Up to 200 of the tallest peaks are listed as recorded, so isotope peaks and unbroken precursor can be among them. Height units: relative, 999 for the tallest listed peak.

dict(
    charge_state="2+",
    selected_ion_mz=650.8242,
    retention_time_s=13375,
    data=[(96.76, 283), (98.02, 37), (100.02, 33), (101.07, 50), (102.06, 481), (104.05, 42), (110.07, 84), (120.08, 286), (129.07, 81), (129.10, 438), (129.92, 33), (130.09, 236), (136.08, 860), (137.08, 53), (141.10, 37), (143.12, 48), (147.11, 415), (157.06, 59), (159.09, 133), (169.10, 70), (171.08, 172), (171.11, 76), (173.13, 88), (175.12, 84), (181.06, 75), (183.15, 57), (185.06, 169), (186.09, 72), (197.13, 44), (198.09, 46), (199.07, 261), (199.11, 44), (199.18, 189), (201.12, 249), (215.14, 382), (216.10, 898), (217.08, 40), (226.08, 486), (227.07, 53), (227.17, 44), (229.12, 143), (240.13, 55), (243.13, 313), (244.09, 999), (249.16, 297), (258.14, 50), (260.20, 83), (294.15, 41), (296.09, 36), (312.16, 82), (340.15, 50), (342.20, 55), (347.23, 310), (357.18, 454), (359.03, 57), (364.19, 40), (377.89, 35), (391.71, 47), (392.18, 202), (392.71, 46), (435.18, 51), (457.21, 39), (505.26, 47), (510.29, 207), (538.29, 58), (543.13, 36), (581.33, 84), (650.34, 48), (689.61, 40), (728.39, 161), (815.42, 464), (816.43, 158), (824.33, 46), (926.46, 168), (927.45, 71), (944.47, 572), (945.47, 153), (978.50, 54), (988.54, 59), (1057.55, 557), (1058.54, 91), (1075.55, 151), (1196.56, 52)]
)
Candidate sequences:
- NELESFAYSLK (almost certain)
Modified residues: none
Elemental formula: C59H89N13O20
Theoretical neutral mass: 1299.6347 Da
Precursor mass error: -0.6 ppm
Matched intensity: 72%
Bond coverage: 9 of 10
From protein: Endoplasmic reticulum chaperone BIP (TRIADDRAFT_63625, B3RNC0)
Peak identities:
immonium E 102.06
immonium F 120.08
y_1-H2O 129.10
y_1-NH3 130.09
immonium Y 136.08
immonium Y isotope 137.08
y_1 147.11
internal SL-CO 173.13
internal ES-H2O 199.07
internal SL 201.12
internal EL-CO 215.14
a_2 216.10
internal ES 217.08
b_2-H2O 226.08
b_2-NH3 227.07
internal EL 243.13
b_2 244.09
y_2 260.20
b_3-NH3 340.15
y_3 347.23
b_3 357.18
internal YSL 364.19
y_4 510.29
y_5 581.33
y_6 728.39
y_7 815.42
y_7 isotope 816.43
y_8-H2O 926.46
y_8-H2O isotope 927.45
y_8 944.47
y_8 isotope 945.47
y_9 1057.55

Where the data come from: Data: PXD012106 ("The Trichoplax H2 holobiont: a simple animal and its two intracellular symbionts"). The biological material was derived from Trichoplax sp. H2. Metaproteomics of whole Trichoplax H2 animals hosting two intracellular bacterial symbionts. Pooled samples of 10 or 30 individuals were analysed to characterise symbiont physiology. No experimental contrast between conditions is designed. Sample conditions: material: whole animals. Peptides were produced with trypsin as the protease. MS instrument: Q Exactive | fragmentation: HCD.